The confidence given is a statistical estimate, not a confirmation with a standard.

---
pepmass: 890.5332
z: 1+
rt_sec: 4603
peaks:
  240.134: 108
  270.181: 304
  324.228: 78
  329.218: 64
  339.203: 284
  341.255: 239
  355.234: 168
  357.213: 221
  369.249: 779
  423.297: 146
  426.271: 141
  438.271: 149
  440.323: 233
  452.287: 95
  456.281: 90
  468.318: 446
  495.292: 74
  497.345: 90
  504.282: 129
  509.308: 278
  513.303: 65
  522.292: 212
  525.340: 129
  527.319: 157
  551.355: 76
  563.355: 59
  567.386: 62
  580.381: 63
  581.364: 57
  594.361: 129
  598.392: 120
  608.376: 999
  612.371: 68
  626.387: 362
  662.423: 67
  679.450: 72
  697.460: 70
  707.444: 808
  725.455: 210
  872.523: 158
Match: VGIVVGTVF, 0.99
Elemental formula: C43H71N9O11
Calculated mass: 889.5273 Da
Precursor mass error: -1.6 ppm
Cleavages seen: 6 of 8
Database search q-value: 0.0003
Source protein: HLA class II histocompatibility antigen, DQ alpha 1 chain (HLA-DQA1, P01909)
Location: 229-237
Residues whose order the peaks leave open: V1-I3
Ion assignments: 270.18: b3, 341.26: a4, 357.21: int(VVGT), 369.25: b4, 440.32: a5, 468.32: b5, 497.35: a6, 504.28: y5-H2O, 522.29: y5, 525.34: b6, 598.39: a7, 608.38: b7-H2O, 626.39: b7, 697.46: a8, 707.44: b8-H2O, 725.46: b8, 872.52: precursor-H2O

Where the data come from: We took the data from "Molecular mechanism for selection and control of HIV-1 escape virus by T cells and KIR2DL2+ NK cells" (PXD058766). The study's record names Homo sapiens and Human immunodeficiency virus 1. Sample details: strain: CD4.221-C*12:02; material: B lymphoblastoid cells; treatment: HIV-1 NL4-3 PolV472A infection; genotype: virus Pol V472A mutant; time: 3 days post infection; extract: HLA class I peptides (W6/32 immunoprecipitation); fraction: even fraction pool. Digestion protocol: none (no protease). MS instrument: Q Exactive HF.